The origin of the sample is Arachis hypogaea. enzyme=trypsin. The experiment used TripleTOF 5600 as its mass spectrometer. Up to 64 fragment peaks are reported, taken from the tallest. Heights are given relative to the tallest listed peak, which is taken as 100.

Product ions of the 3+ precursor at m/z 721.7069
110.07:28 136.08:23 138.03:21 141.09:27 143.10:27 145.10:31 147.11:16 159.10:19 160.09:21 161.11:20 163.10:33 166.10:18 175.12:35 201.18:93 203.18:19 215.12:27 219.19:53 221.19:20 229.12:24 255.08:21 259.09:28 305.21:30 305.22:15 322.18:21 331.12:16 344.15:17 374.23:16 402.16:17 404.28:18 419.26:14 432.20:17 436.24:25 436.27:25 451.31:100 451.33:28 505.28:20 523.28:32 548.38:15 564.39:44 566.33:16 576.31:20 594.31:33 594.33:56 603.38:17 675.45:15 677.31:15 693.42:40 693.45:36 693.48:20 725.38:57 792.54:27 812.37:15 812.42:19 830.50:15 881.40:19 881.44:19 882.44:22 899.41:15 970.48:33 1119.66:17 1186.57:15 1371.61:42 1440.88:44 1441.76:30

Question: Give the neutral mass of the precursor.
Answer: 2162.099 Da, the result of (m/z minus 1.00728) times 3.

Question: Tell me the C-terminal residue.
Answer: The residue is lysine (K).

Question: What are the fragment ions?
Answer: 451.31 [y1 +K[iTRAQ8plex]]; 564.39 [y2 +L]; 693.45 [y3 +E]; 523.28 [b2 +[iTRAQ8plex]-MS]; 594.33 [b3 +A]; 899.41 [b6 +MSS]; 970.48 [b7 +A]; 1371.61 [b11]; 812.42 [y13-NH3^2]; 505.28 [b2-H2O]; 576.31 [b3-H2O]; 881.40 [b6-H2O]; 566.33 [a3]; 331.12 [int. TDN]; 402.16 [int. ATDN]; 305.21 [tag ion]

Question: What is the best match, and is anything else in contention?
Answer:
#1 [iTRAQ8plex]-MSAMSSATDNAVELK[iTRAQ8plex] [very high]

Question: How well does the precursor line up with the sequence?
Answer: Using the theoretical m/z of 721.7130, one obtains an error of -8.5 ppm.

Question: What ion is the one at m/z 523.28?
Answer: The signal at m/z 523.28 is annotated b2: the first 2 residues (MS), charge 1+.